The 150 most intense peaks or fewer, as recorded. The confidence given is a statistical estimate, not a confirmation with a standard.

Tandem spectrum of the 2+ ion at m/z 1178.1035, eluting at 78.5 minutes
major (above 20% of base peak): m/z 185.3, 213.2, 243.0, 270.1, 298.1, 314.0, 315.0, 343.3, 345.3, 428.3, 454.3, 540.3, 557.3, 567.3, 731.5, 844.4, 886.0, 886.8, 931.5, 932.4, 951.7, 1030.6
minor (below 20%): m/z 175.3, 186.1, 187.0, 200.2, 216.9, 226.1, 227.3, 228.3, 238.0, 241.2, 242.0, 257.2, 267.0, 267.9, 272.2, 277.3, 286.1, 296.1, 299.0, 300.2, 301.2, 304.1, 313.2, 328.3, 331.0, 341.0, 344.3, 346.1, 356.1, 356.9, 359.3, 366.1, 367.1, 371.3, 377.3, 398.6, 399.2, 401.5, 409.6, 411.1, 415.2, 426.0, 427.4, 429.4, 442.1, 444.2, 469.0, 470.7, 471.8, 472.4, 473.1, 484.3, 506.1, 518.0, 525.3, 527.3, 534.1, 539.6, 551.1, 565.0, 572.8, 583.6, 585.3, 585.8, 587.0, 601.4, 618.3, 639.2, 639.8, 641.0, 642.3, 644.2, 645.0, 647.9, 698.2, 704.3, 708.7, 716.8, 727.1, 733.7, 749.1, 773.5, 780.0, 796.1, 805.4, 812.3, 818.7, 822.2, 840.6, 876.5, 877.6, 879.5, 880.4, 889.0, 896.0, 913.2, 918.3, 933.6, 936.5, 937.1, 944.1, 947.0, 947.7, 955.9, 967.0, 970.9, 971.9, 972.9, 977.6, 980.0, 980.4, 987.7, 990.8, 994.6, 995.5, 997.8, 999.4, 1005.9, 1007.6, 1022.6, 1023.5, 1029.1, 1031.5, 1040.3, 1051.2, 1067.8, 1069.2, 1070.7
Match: ALLEGTPDTPAC[Carbamidomethyl]VVSLSGNQAVR
Reliability: 0.99
Other candidates: none
PTMs: carbamidomethylation on C12
Chemical formula: C99H167N29O35S
Calculated mass: 2354.1900 Da
Mass error: +1.0 ppm
Share of listed intensity explained: 25%
Bond coverage: 9 of 22
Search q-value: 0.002
Protein's organism: Mus musculus
Assigned peaks:
* 185.3 = b2+
* 345.3 = y3+
* 427.4 = b4+
* 484.3 = b5+
* 567.3 = b6-H2O+
* 585.3 = b6+
* 731.5 = y7+
* 844.4 = y8+
* 880.4 = b9-H2O+
* 886.0 = y17++
* 931.5 = y9+
* 932.4 = y9+ isotope
* 977.6 = b10-H2O+
* 1030.6 = y10+
* 1031.5 = y10+ isotope

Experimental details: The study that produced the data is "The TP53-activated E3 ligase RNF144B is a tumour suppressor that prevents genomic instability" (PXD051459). Organism(s): Mus musculus. The study asks which proteins the TP53 target E3 ubiquitin ligase RNF144B controls during suppression of transformation. Oncogene-expressing (E1A and HRas G12V) mouse embryonic fibroblasts carrying a control shRNA against Renilla luciferase or an shRNA against Rnf144b were compared by label-free steady-state proteomics in three biological replicates each. Conditions of this sample: material: oncogene-expressing (E1A, HRas G12V) mouse embryonic fibroblasts; genotype: Rnf144b knockdown (shRNA); medium: DMEM with 10% FBS. The peptides come from proteins digested with trypsin. Instrument: Orbitrap Eclipse (fragmentation by HCD). Fragment masses are of low resolution, good to about 0.5 m/z.